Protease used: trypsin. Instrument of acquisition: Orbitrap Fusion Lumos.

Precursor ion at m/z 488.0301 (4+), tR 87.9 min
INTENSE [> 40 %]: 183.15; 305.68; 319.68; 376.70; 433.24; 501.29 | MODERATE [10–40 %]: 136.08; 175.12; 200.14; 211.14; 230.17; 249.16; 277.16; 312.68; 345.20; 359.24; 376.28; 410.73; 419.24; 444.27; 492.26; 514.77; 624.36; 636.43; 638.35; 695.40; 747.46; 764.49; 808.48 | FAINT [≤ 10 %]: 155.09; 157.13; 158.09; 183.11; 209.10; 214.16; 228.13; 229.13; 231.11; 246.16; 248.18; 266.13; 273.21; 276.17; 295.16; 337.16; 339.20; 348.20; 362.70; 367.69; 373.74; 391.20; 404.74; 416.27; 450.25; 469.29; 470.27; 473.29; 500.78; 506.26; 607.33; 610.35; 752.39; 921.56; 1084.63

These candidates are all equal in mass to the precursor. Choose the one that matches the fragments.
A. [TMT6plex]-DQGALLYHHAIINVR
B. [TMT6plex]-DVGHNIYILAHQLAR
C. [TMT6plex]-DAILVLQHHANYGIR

B; [TMT6plex]-DVGHNIYILAHQLAR. Looking at matched b and y ions, we get 2 for A, 20 for B and 2 for C.

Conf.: 0.99
Peak identities: 376.70 (b5++), 501.29 (b3), 433.24 (b6++), 319.68 (b4++), 695.40 (y6), 808.48 (y7), 136.08 (imm(Y)), 345.20 (b1), 624.36 (y5), 175.12 (y1), 249.16 (int. IY-CO), 514.77 (b7++), 444.27 (b2), 359.24 (y3), 200.14 (int. NI-CO), 312.68 (y5++), 638.35 (b4), 230.17 (whole tag), 277.16 (int. IY), 921.56 (y8), 470.27 (y4-NH3), 416.27 (a2), 1084.63 (y9), 228.13 (int. NI), 266.13 (int. HQ), 246.16 (y2), 610.35 (a4), 209.10 (int. AH), 229.13 (y2-NH3), 752.39 (b5), 469.29 (y4-H2O), 158.09 (y1-NH3), 404.74 (y7++), 337.16 (int. AHQ), 450.25 (int. LAHQ), 391.20 (int. NIY), 367.69 (b5-H2O++), 607.33 (y5-NH3), 506.26 (b7-NH3++), 348.20 (y6++), 473.29 (a3)